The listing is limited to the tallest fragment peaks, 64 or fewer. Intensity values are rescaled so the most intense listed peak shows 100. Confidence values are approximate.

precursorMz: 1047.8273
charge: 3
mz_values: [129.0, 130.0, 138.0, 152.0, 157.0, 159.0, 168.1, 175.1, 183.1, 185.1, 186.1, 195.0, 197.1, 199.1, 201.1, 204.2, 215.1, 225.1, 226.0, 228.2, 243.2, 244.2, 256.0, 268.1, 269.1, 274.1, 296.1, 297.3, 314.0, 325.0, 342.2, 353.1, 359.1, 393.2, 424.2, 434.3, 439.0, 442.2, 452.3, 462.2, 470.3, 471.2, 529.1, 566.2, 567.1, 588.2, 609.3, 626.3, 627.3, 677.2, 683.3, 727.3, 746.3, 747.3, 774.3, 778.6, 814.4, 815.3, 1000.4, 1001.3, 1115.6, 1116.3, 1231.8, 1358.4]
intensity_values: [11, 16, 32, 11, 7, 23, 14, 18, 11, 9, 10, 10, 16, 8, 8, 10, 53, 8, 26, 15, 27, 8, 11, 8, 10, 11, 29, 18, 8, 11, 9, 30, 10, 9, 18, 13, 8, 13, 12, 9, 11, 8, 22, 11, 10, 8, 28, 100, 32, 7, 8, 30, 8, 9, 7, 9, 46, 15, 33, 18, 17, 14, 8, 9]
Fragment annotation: none
Candidate peptides: unknown

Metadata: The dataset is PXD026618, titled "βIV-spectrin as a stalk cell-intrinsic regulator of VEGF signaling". In terms of species, the sample is from Mus musculus. Sample details: material: endothelial cells; extract: phosphopeptide enrichment, Fe-NTA. Source instrument: Orbitrap Fusion Lumos. MS2 resolution: low (0.5 m/z tolerance).